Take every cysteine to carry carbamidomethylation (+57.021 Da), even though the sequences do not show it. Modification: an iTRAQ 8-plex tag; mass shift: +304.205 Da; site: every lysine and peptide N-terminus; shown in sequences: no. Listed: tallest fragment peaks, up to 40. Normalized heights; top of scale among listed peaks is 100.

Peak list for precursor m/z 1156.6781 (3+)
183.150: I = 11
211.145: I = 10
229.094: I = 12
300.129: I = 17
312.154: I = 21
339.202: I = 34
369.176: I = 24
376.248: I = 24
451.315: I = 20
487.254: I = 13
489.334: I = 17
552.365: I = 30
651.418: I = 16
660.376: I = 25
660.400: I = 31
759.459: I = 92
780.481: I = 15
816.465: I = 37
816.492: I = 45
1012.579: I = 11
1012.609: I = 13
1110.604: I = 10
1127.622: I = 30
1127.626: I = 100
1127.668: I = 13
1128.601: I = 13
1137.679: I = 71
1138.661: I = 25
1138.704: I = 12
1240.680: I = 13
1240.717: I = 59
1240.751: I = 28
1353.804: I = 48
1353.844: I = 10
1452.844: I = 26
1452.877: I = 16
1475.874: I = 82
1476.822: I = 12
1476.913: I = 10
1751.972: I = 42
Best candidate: ALGNVGPVDLLVNNAAVAPLQPFLEVTK
Estimated probability: 99%
Calculated monoisotopic mass: 3467.0013 Da
Backbone bonds with an ion: 16 of 27
Observed mass: 3467.012 Da
Fragment ions: [(451.315, "y1"), (552.365, "y2"), (780.481, "y4"), (1137.679, "y7"), (1475.874, "y10"), (376.248, "b1"), (489.334, "b2"), (660.400, "b4"), (759.459, "b5"), (816.492, "b6"), (1012.609, "b8"), (1127.626, "b9"), (1240.717, "b10"), (1353.804, "b11"), (1452.877, "b12"), (1751.972, "b15"), (1452.844, "y25-H2O++"), (1110.604, "b9-NH3"), (183.150, "int PL-CO"), (211.145, "int PL"), (229.094, "int NN"), (300.129, "int NNA"), (312.154, "int PVD"), (339.202, "int PLQ"), (369.176, "int GPVD"), (487.254, "int PFLE")]

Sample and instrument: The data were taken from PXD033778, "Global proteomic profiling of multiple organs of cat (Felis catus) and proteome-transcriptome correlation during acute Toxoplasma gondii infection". The sample is from Felis catus. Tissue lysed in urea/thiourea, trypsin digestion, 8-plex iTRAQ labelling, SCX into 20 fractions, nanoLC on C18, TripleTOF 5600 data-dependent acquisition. Digested with trypsin. Mass spectrometer used: TripleTOF 5600.